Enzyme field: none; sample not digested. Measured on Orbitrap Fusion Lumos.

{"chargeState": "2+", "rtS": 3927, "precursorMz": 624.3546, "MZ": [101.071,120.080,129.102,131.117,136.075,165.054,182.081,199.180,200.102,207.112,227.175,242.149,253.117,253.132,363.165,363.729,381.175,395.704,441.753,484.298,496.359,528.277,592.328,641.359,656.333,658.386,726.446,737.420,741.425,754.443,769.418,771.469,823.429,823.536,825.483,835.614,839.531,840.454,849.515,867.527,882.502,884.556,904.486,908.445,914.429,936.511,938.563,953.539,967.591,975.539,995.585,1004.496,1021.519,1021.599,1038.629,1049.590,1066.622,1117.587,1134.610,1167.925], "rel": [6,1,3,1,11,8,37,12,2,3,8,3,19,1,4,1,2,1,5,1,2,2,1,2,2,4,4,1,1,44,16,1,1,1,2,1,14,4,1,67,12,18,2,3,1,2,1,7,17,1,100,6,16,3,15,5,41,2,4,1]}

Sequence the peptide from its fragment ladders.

Since the precursor at m/z 624.3546 has charge 2+, its neutral mass is 1246.695 Da.

y series (read from the C-terminus; start 19.018, water plus a proton):
y1 182.081: +163.063 = Y
y2 253.117: +71.036 = A
y3 381.175: +128.058 = Q
y? 908.445: +527.270 = unidentified residues
y? 1021.519: +113.074 = L/I
y? 1134.610: +113.091 = L/I
Final y -> MH+: 113.09 = L/I

With a proton (1.007) as the starting point, the b ladder from the N-terminus reads:
b2 227.175: +226.168 = maybe L/I + L/I
b4 496.359: +269.184 = perhaps L/I + R (order unknown)
b6 754.443: +258.084 = maybe E + E
b7 867.527: +113.084 = L/I
b8 995.585: +128.058 = Q
b9 1066.622: +71.037 = A
Spacing between the final b ion and MH+ minus water: 163.07 = Y

The complement of y 908.445 lies 156.09 from b 496.359: R

So far the sequence reads LLLR{258.084}LQAY, with masses in place of the unread parts. Each L may be isoleucine.

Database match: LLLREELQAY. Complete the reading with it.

EE weighs 258.085, for the gap of 258.084.
Whole peptide: calculated 1246.692 Da, measured 1246.695.

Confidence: 99%
What each peak is:
101.07 → imm Q
136.08 → imm Y
182.08 → y1
199.18 → a2
200.10 → internal QA
227.18 → b2
242.15 → internal LQ
253.12 → y2
363.17 → y3-H2O
381.18 → y3
496.36 → b4
528.28 → internal LREE
726.45 → a6
737.42 → b6-NH3
754.44 → b6
839.53 → a7
849.52 → b7-H2O
867.53 → b7
908.45 → y7
967.59 → a8
995.59 → b8
1004.50 → y8-NH3
1021.52 → y8
1038.63 → a9
1049.59 → b9-NH3
1066.62 → b9
1117.59 → y9-NH3
1134.61 → y9